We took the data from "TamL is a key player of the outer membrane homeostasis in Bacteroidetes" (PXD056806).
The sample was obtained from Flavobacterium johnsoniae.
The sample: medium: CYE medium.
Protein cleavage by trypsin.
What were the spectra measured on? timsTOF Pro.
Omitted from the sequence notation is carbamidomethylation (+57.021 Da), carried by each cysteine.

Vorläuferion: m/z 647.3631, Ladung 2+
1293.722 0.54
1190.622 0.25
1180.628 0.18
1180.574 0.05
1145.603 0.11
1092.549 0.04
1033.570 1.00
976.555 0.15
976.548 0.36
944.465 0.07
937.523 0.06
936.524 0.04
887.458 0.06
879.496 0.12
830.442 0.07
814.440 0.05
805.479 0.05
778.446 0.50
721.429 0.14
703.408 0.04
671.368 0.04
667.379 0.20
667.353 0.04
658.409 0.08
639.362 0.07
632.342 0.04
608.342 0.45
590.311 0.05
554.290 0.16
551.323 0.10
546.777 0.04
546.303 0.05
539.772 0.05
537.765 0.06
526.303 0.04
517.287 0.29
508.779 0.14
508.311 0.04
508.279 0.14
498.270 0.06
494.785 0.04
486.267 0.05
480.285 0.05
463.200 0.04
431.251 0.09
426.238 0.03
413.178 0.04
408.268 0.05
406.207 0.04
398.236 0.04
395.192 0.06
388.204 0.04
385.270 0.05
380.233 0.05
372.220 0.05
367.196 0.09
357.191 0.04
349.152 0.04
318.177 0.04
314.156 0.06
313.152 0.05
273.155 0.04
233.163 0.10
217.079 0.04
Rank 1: LFGPTGIGALYGK
Probability: 99%
Modified residues: none
Formula: C62H96N14O16
Monoisotopic mass: 1292.7129 Da
Error: -0.9 ppm
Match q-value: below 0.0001
Measured neutral mass: 1292.712 Da
Residues the ladder does not order: Y11-K13
Identified fragments: 1033.570 -> y11, 1293.722 -> p, 778.446 -> y8, 608.342 -> y6, 976.548 -> y10, 517.287 -> y11^2, 1180.628 -> y12, 721.429 -> y7, 508.779 -> y11-NH3^2, 508.279 -> y11-H2O^2, 879.496 -> y9, 551.323 -> y5, 233.163 -> a2, 367.196 -> y3, 431.251 -> y9-H2O^2, 498.270 -> b5-H2O, 313.152 -> internal GPTG, 480.285 -> y4, 814.440 -> b9, 318.177 -> b3, 426.238 -> internal PTGIG